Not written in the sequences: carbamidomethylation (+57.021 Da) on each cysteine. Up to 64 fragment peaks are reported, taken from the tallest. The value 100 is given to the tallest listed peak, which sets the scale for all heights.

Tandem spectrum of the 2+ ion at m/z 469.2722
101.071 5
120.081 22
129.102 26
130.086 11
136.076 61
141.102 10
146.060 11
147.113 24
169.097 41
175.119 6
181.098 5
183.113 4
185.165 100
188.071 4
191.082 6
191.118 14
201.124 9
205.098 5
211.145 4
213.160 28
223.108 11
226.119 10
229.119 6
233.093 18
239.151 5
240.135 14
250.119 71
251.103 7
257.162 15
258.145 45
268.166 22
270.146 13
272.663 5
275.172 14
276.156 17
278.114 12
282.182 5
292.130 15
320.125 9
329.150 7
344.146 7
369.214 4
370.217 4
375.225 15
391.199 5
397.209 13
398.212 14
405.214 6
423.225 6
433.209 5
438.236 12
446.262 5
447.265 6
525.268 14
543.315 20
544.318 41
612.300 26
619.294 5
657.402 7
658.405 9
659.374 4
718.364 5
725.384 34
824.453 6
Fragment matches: 185.165 -> a2, 136.076 -> immonium Y, 258.145 -> y2-NH3, 725.384 -> y6, 213.160 -> b2, 129.102 -> y1-H2O, 612.300 -> y5, 147.113 -> y1, 257.162 -> y2-H2O, 275.172 -> y2, 525.268 -> y4, 438.236 -> y3, 130.086 -> y1-NH3, 824.453 -> y7, 101.071 -> immonium Q
First choice: LVLSSYQK 99%
Formula: C43H72N10O13
Explained intensity: 43%
Bond coverage: 7 of 7
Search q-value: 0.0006
From protein: Alpha-2-macroglobulin family protein (HMPREF0397_0223, D5RAI8)
Location: 1141-1148

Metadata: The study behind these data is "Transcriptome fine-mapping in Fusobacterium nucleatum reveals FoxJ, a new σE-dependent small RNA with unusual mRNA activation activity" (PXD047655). Sample source (organism): Fusobacterium nucleatum subsp. nucleatum ATCC 23726. The sample: strain: ATCC 23726; material: cells; genome: NZ_CP028109.1. The protein sample was treated with trypsin for digestion. The measurements used Orbitrap Fusion as the mass spectrometer and HCD for fragmentation.